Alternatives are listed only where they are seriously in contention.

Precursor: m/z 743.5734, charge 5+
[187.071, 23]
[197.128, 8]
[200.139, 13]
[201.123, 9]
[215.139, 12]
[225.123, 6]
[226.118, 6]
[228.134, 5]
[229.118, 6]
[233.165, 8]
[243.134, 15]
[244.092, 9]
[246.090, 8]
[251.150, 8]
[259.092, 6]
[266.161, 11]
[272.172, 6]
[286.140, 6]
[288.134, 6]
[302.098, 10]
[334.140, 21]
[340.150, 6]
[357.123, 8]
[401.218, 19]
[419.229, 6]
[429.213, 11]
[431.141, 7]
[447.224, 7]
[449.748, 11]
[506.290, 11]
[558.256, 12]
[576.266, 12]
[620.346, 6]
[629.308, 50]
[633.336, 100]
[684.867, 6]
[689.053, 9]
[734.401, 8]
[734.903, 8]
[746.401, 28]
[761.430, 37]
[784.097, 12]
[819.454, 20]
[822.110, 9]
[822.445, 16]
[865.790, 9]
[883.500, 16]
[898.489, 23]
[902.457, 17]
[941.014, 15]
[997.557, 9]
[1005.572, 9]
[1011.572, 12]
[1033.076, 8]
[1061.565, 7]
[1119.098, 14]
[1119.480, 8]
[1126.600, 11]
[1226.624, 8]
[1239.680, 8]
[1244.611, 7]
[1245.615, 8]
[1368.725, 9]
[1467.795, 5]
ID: EGFIEIDGEEMNLGDALDKGLVELDLHKPFVDR (99%)
Modifications: none
Explained intensity: 79%
Bonds covered: 21 of 32
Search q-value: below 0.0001
From protein: Isoleucine--tRNA ligase (ileS, Q8KFL5)
Residues the ladder does not order: E1-G2, I6-E10, G14-D15, G20-L21, P29-R33
Peaks accounted for:
mz,ion
633.336,y5+
761.430,y6+
898.489,y7+
449.748,y7++
1011.572,y8+
506.290,y8++
1126.600,y9+
1239.680,y10+
620.346,y10++
1368.725,y11+
684.867,y11++
1467.795,y12+
734.401,y12++
819.454,y14++
883.500,y15++
941.014,y16++
997.557,y17++
1033.076,y18++
689.053,y18+++
1119.098,y20++
746.401,y20+++
784.097,y21+++
822.110,y22+++
865.790,y23+++
187.071,b2+
334.140,b3+
447.224,b4+
576.266,b5+
1119.480,b10+
429.213,b4-H2O+
558.256,b5-H2O+
419.229,a4+
200.139,int(NL-CO)
201.123,int(ID-CO)
215.139,int(IE-CO)
225.123,int(IE-H2O)
228.134,int(NL)
229.118,int(ID)
243.134,int(IE)
244.092,int(GDA)
246.090,int(MN)
251.150,int(LH)
259.092,int(EE)
266.161,int(HK)
286.140,int(IDG)
302.098,int(DGE)
431.141,int(DGEE)
734.903,y12++ 13C
822.445,y22+++ 13C

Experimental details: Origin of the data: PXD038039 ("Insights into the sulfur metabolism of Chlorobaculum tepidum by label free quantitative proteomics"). Source organism: Chlorobaculum tepidum TLS. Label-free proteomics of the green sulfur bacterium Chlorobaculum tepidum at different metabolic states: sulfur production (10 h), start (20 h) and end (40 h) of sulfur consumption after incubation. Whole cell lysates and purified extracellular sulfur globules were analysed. Recorded for this sample: material: whole cell lysate; time: 20 hours post incubation. Protease used: trypsin. The data were collected using HCD fragmentation.